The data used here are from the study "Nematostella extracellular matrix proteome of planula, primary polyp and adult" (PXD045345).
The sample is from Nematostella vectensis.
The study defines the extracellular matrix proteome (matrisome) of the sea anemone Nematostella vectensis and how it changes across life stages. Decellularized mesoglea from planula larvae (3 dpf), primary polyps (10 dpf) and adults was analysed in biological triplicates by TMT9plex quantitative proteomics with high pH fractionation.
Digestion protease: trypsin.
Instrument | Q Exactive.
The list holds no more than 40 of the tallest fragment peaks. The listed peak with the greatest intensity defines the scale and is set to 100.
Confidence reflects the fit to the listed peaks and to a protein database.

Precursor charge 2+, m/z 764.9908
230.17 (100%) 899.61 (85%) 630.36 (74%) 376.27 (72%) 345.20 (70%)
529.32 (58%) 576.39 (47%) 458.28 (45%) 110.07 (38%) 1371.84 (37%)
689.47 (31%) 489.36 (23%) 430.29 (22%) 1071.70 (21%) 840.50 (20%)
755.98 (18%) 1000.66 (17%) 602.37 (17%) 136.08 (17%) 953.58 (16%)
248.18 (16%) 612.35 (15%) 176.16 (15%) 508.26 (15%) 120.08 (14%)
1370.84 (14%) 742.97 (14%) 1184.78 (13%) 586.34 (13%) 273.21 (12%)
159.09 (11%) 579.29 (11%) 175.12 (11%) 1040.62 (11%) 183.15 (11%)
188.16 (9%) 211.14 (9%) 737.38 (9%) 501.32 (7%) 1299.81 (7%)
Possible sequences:
1. [+229.1629]-DIATPILSIK[+229.1629] (confidence 99%)
Modifications: a TMT 6/10/11-plex tag on the N-terminus and a TMT 6/10/11-plex tag on K10; Molecular formula: C65[13C]8H127N13[15N]2O19; Precursor error: +1.9 ppm; Share of listed intensity explained: 75%; Cleavages seen: 8 of 9; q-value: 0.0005; Protein's organism: Nematostella vectensis; Precursor neutral mass: 1527.967 Da; Residues whose order the peaks leave open: P5-I6
Peak annotations: internal PI-CO = 183.15 | internal PI = 211.14 | intact tag = 230.17 | b1 = 345.20 | y1 = 376.27 | a2 = 430.29 | b2 = 458.28 | y2 = 489.36 | a3 = 501.32 | b3 = 529.32 | y3 = 576.39 | a4 = 602.37 | b4-H2O = 612.35 | b4 = 630.36 | y4 = 689.47 | precursor-H2O++ = 755.98 | b6 = 840.50 | y6 = 899.61 | b7 = 953.58 | y7 = 1000.66 | b8 = 1040.62 | y8 = 1071.70 | y9 = 1184.78